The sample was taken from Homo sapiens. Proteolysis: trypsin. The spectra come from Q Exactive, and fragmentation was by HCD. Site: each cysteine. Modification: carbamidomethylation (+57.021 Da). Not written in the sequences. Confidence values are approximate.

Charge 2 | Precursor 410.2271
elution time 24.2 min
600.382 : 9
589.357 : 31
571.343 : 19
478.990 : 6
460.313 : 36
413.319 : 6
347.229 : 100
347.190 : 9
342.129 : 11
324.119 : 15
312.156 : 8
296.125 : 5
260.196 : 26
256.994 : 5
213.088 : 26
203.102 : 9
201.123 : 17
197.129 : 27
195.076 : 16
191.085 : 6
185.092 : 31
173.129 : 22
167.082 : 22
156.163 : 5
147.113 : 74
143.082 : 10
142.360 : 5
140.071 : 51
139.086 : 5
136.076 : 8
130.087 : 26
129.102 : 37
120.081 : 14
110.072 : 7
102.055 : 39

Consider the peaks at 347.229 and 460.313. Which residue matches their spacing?
Observed difference: 113.084. Matching residue: leucine or isoleucine (L/I). Residue mass: 113.084.

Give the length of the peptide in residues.
It contains 7 residues.

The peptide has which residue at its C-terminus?
Lysine [K].

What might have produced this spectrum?
- ETEISLK, 0.90

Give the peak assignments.
147.113,y1
260.196,y2
347.229,y3
460.313,y4
589.357,y5
129.102,y1-H2O
130.087,y1-NH3
571.343,y5-H2O
213.088,b2-H2O
342.129,b3-H2O
102.055,a1
203.102,a2
173.129,IS-CO internal
201.123,IS internal

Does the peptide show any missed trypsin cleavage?
None.

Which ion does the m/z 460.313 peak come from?
The peak at m/z 460.313 is the ion y4, which here means the last 4 residues (ISLK), charge 1+.

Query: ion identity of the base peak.
m/z 347.229 is assigned as y3, that is, the last 3 residues (SLK), charge 1+.